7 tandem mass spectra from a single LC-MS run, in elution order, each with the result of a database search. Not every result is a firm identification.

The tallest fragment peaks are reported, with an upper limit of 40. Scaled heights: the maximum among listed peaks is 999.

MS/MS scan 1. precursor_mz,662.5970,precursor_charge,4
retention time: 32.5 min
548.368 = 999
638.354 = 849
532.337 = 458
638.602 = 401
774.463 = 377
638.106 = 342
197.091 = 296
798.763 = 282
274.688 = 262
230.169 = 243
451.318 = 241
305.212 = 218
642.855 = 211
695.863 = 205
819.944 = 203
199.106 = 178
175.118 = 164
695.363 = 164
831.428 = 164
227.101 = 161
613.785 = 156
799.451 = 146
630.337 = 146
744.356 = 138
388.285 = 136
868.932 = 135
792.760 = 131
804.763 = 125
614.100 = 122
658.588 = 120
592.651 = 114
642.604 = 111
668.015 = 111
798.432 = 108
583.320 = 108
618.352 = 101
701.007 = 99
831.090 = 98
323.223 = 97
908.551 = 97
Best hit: (tmtpro)-NS(ph)SIK(tmtpro)SSSGAEHPEPK(tmtpro) (confidence 30%) / (tmtpro)-NSS(ph)IK(tmtpro)SSSGAEHPEPK(tmtpro) (confidence 20%) / (tmtpro)-NSSIK(tmtpro)SSS(ph)GAEHPEPK(tmtpro) (confidence 15%) / (tmtpro)-NSSIK(tmtpro)SS(ph)SGAEHPEPK(tmtpro) (confidence 10%) / something else (confidence 25%)
Ions assigned for the leading candidate:
548.368 = 999 "y2"
638.354 = 849 "precursor-H3PO4(4+) isotope"
532.337 = 458 "?"
638.602 = 401 "precursor-H3PO4(4+) 2nd isotope"
774.463 = 377 "y4"
638.106 = 342 "precursor-H3PO4(4+)"
197.091 = 296 "?"
798.763 = 282 "?"
274.688 = 262 "y2(2+)"
230.169 = 243 "?"
451.318 = 241 "y1"
305.212 = 218 "intact tag"
642.855 = 211 "?"
695.863 = 205 "?"
819.944 = 203 "b11-H3PO4(2+)"
199.106 = 178 "?"
175.118 = 164 "?"
695.363 = 164 "?"
831.428 = 164 "?"
227.101 = 161 "?"
613.785 = 156 "?"
799.451 = 146 "?"
630.337 = 146 "?"
744.356 = 138 "?"
388.285 = 136 "?"
868.932 = 135 "b11(2+)"
792.760 = 131 "?"
804.763 = 125 "?"
614.100 = 122 "?"
658.588 = 120 "?"
592.651 = 114 "?"
642.604 = 111 "?"
668.015 = 111 "?"
798.432 = 108 "?"
583.320 = 108 "?"
618.352 = 101 "?"
701.007 = 99 "?"
831.090 = 98 "?"
323.223 = 97 "?"
908.551 = 97 "?"

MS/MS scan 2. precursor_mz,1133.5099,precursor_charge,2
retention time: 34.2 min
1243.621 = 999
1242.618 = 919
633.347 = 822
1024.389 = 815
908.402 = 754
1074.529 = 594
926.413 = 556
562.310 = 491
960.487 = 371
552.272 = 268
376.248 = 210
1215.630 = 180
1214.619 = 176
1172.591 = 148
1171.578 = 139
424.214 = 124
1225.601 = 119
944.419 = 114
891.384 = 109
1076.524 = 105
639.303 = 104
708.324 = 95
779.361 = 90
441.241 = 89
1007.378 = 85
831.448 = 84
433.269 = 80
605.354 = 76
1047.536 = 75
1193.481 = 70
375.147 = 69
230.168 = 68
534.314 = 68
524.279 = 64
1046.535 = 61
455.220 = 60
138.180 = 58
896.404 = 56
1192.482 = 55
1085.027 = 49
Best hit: (tmtpro)-AGEAPTENPAPPTQQS(ph)SAE (confidence 50%) / (tmtpro)-AGEAPTENPAPPTQQSS(ph)AE (confidence 40%) / (tmtpro)-AGEAPTENPAPPT(ph)QQSSAE (confidence 5%)
Ions assigned for the leading candidate:
1243.621 = 999 "b10 isotope"
1242.618 = 919 "b10"
633.347 = 822 "b4"
1024.389 = 815 "y9"
908.402 = 754 "?"
1074.529 = 594 "b8"
926.413 = 556 "y9-H3PO4"
562.310 = 491 "b3"
960.487 = 371 "b7"
552.272 = 268 "internal PPTQQ"
376.248 = 210 "b1"
1215.630 = 180 "a10 isotope"
1214.619 = 176 "a10"
1172.591 = 148 "b9 isotope"
1171.578 = 139 "b9"
424.214 = 124 "internal PPTQ"
1225.601 = 119 "b10-NH3"
944.419 = 114 "?"
891.384 = 109 "?"
1076.524 = 105 "?"
639.303 = 104 "?"
708.324 = 95 "?"
779.361 = 90 "?"
441.241 = 89 "?"
1007.378 = 85 "?"
831.448 = 84 "b6"
433.269 = 80 "b2"
605.354 = 76 "a4"
1047.536 = 75 "a8 isotope"
1193.481 = 70 "y11 isotope"
375.147 = 69 "y4-H3PO4"
230.168 = 68 "?"
534.314 = 68 "a3"
524.279 = 64 "?"
1046.535 = 61 "a8"
455.220 = 60 "internal PTQQ"
138.180 = 58 "?"
896.404 = 56 "?"
1192.482 = 55 "y11"
1085.027 = 49 "?"

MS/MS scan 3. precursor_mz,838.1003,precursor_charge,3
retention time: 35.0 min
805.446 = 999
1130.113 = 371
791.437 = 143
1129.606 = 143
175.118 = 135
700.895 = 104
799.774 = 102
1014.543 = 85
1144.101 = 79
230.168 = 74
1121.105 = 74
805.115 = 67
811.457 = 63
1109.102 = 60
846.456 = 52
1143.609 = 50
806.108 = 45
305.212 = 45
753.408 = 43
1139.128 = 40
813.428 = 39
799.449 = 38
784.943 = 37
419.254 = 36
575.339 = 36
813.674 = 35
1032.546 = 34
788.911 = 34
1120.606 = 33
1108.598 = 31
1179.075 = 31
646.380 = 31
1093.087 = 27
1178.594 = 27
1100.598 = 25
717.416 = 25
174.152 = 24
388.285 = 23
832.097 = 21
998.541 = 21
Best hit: (tmtpro)-NGVAAEVS(ph)PAK(tmtpro)EENPRR (confidence 90%)
Mods: a TMTpro tag on the N-terminus, phosphorylation on S8 and a TMTpro tag on K11
Mass error: -12.0 ppm
Bond coverage: 7 of 16
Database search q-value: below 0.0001
Ions assigned:
805.446 = 999 "precursor-H3PO4(3+)"
1130.113 = 371 "?"
791.437 = 143 "?"
1129.606 = 143 "?"
175.118 = 135 "y1"
700.895 = 104 "y9(2+)"
799.774 = 102 "?"
1014.543 = 85 "b8-H3PO4"
1144.101 = 79 "?"
230.168 = 74 "?"
1121.105 = 74 "b16-H3PO4(2+) isotope"
805.115 = 67 "?"
811.457 = 63 "?"
1109.102 = 60 "?"
846.456 = 52 "b6"
1143.609 = 50 "?"
806.108 = 45 "?"
305.212 = 45 "intact tag"
753.408 = 43 "?"
1139.128 = 40 "?"
813.428 = 39 "?"
799.449 = 38 "?"
784.943 = 37 "y11-H3PO4(2+)"
419.254 = 36 "b1"
575.339 = 36 "b3"
813.674 = 35 "?"
1032.546 = 34 "?"
788.911 = 34 "?"
1120.606 = 33 "b16-H3PO4(2+)"
1108.598 = 31 "?"
1179.075 = 31 "?"
646.380 = 31 "b4"
1093.087 = 27 "?"
1178.594 = 27 "?"
1100.598 = 25 "?"
717.416 = 25 "b5"
174.152 = 24 "?"
388.285 = 23 "?"
832.097 = 21 "precursor-H2O(3+)"
998.541 = 21 "y16-H3PO4(2+)"

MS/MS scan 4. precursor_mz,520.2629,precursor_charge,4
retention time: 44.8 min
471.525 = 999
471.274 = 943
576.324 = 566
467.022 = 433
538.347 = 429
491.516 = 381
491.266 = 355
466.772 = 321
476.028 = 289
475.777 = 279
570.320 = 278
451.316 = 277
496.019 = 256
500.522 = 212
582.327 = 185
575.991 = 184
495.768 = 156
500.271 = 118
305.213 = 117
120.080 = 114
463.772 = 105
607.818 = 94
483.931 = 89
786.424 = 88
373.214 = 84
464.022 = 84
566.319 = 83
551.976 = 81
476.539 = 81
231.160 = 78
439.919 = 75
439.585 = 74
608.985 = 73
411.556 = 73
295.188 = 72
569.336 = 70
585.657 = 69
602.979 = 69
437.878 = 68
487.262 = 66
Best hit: (tmtpro)-RQSS(ph)S(ph)RFNLSK(tmtpro) (confidence 75%) / (tmtpro)-RQS(ph)SS(ph)RFNLSK(tmtpro) (confidence 20%)
Ions assigned for the leading candidate:
471.525 = 999 "?"
471.274 = 943 "?"
576.324 = 566 "?"
467.022 = 433 "?"
538.347 = 429 "y2"
491.516 = 381 "?"
491.266 = 355 "?"
466.772 = 321 "?"
476.028 = 289 "?"
475.777 = 279 "?"
570.320 = 278 "?"
451.316 = 277 "y1"
496.019 = 256 "precursor-H3PO4(4+) isotope"
500.522 = 212 "?"
582.327 = 185 "?"
575.991 = 184 "?"
495.768 = 156 "precursor-H3PO4(4+)"
500.271 = 118 "?"
305.213 = 117 "intact tag"
120.080 = 114 "Imm-F"
463.772 = 105 "?"
607.818 = 94 "?"
483.931 = 89 "?"
786.424 = 88 "?"
373.214 = 84 "b4-H3PO4(2+)"
464.022 = 84 "?"
566.319 = 83 "?"
551.976 = 81 "?"
476.539 = 81 "b8(3+)"
231.160 = 78 "b1(2+)"
439.919 = 75 "?"
439.585 = 74 "?"
608.985 = 73 "?"
411.556 = 73 "?"
295.188 = 72 "b2(2+)"
569.336 = 70 "y7-H3PO4(2+)"
585.657 = 69 "?"
602.979 = 69 "?"
437.878 = 68 "?"
487.262 = 66 "?"

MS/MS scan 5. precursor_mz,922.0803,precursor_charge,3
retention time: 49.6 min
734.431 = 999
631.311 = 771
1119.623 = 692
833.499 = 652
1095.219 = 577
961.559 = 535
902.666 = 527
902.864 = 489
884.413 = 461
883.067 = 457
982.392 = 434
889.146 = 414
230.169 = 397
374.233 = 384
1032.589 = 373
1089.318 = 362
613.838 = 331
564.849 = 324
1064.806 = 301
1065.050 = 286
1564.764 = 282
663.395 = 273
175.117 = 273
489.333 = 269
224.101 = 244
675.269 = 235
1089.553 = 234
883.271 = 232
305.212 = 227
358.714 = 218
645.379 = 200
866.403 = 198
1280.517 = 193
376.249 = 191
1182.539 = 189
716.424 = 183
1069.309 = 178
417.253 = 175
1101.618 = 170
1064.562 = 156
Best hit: (tmtpro)-ALSSAVQASPTS(ph)PGGSPSS(ph)PSSGQR (confidence 85%) / (tmtpro)-ALSSAVQASPTS(ph)PGGSPS(ph)SPSSGQR (confidence 10%)
Mods: a TMTpro tag on the N-terminus, phosphorylation on S12 and phosphorylation on S19
Mass error: -9.0 ppm
Bond coverage: 12 of 24
Ions assigned for the leading candidate:
734.431 = 999 "b5"
631.311 = 771 "y6"
1119.623 = 692 "b9"
833.499 = 652 "b6"
1095.219 = 577 "?"
961.559 = 535 "b7"
902.666 = 527 "?"
902.864 = 489 "?"
884.413 = 461 "y9-H3PO4"
883.067 = 457 "?"
982.392 = 434 "y9"
889.146 = 414 "?"
230.169 = 397 "?"
374.233 = 384 "?"
1032.589 = 373 "b8"
1089.318 = 362 "?"
613.838 = 331 "?"
564.849 = 324 "?"
1064.806 = 301 "?"
1065.050 = 286 "?"
1564.764 = 282 "?"
663.395 = 273 "b4"
175.117 = 273 "y1"
489.333 = 269 "b2"
224.101 = 244 "?"
675.269 = 235 "y14-H3PO4(2+)"
1089.553 = 234 "?"
883.271 = 232 "?"
305.212 = 227 "intact tag"
358.714 = 218 "?"
645.379 = 200 "b4-H2O"
866.403 = 198 "?"
1280.517 = 193 "y13"
376.249 = 191 "b1"
1182.539 = 189 "y13-H3PO4"
716.424 = 183 "b5-H2O"
1069.309 = 178 "?"
417.253 = 175 "?"
1101.618 = 170 "b9-H2O"
1064.562 = 156 "?"

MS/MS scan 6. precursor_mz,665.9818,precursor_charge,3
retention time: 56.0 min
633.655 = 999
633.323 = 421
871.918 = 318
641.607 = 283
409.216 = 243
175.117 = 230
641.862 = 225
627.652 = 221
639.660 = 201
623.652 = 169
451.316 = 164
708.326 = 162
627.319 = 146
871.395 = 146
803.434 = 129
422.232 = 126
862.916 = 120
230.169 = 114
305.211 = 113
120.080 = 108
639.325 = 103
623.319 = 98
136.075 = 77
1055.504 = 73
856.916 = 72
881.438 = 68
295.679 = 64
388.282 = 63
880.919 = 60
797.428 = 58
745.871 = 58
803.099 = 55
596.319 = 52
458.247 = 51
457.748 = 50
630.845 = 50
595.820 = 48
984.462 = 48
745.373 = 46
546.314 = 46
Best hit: (tmtpro)-ERPSS(ph)AIYPSDSFR (confidence 70%) / (tmtpro)-ERPS(ph)SAIYPSDSFR (confidence 25%)
Ions assigned for the leading candidate:
633.655 = 999 "?"
633.323 = 421 "precursor-H3PO4(3+)"
871.918 = 318 "?"
641.607 = 283 "?"
409.216 = 243 "y3"
175.117 = 230 "y1"
641.862 = 225 "?"
627.652 = 221 "?"
639.660 = 201 "?"
623.652 = 169 "?"
451.316 = 164 "?"
708.326 = 162 "y6"
627.319 = 146 "?"
871.395 = 146 "y7"
803.434 = 129 "?"
422.232 = 126 "b5-H3PO4(2+)"
862.916 = 120 "?"
230.169 = 114 "?"
305.211 = 113 "intact tag"
120.080 = 108 "Imm-F"
639.325 = 103 "?"
623.319 = 98 "?"
136.075 = 77 "Imm-Y"
1055.504 = 73 "y9"
856.916 = 72 "?"
881.438 = 68 "?"
295.679 = 64 "b2(2+)"
388.282 = 63 "?"
880.919 = 60 "?"
797.428 = 58 "?"
745.871 = 58 "b11-H3PO4(2+) isotope"
803.099 = 55 "?"
596.319 = 52 "b8-H3PO4(2+) isotope"
458.247 = 51 "b6-H3PO4(2+) isotope"
457.748 = 50 "b6-H3PO4(2+)"
630.845 = 50 "?"
595.820 = 48 "b8-H3PO4(2+)"
984.462 = 48 "y8"
745.373 = 46 "b11-H3PO4(2+)"
546.314 = 46 "?"

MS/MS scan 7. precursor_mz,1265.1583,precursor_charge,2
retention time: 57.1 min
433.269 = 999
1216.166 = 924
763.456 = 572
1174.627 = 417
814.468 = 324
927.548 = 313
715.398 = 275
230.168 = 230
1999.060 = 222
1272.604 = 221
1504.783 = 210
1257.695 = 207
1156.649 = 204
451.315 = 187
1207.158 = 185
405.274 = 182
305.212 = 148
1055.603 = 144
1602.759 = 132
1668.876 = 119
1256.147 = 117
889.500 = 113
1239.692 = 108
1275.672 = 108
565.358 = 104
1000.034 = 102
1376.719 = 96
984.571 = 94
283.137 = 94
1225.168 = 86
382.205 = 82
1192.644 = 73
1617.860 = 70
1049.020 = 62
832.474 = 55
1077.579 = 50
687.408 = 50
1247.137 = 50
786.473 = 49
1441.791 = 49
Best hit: (tmtpro)-QPGQVIGATTPSTGS(ph)PTNK(tmtpro) (confidence 99%)
Mods: a TMTpro tag on the N-terminus, phosphorylation on S15 and a TMTpro tag on K19
Mass error: -4.4 ppm
Bond coverage: 12 of 18
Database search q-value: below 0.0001
Ions assigned:
433.269 = 999 "b1"
1216.166 = 924 "precursor-H3PO4(2+)"
763.456 = 572 "y4"
1174.627 = 417 "y9-H3PO4"
814.468 = 324 "b5"
927.548 = 313 "b6"
715.398 = 275 "b4"
230.168 = 230 "?"
1999.060 = 222 "y18-H3PO4"
1272.604 = 221 "y9"
1504.783 = 210 "y13-H3PO4"
1257.695 = 207 "b10"
1156.649 = 204 "b9"
451.315 = 187 "y1"
1207.158 = 185 "?"
405.274 = 182 "a1"
305.212 = 148 "intact tag"
1055.603 = 144 "b8"
1602.759 = 132 "y13"
1668.876 = 119 "b15-H3PO4"
1256.147 = 117 "precursor-H2O(2+)"
889.500 = 113 "y6-H3PO4"
1239.692 = 108 "b10-H2O"
1275.672 = 108 "y10-H3PO4"
565.358 = 104 "y2"
1000.034 = 102 "y18-H3PO4(2+)"
1376.719 = 96 "y11-H3PO4"
984.571 = 94 "b7"
283.137 = 94 "internal PGQ"
1225.168 = 86 "?"
382.205 = 82 "internal PGQV"
1192.644 = 73 "?"
1617.860 = 70 "y14-H3PO4"
1049.020 = 62 "y18(2+)"
832.474 = 55 "y5-H3PO4"
1077.579 = 50 "y8-H3PO4"
687.408 = 50 "a4"
1247.137 = 50 "?"
786.473 = 49 "a5"
1441.791 = 49 "b12"

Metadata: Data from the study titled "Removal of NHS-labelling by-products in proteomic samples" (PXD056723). The study's record names Homo sapiens and Bos taurus. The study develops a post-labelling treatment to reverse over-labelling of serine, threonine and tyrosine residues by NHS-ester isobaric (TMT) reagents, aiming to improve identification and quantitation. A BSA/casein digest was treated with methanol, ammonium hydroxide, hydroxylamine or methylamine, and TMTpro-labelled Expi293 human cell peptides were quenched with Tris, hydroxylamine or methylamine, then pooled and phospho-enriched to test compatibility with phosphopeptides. Sample conditions: strain: Expi293; material: cell line tryptic peptides; treatment: pooled quench conditions; extract: phosphopeptide enriched (Zr IMAC); pooled channels: Tris, hydroxylamine, methylamine quench. Peptides were generated by digestion with trypsin. Precursors were fragmented using HCD; instrument: Orbitrap Ascend.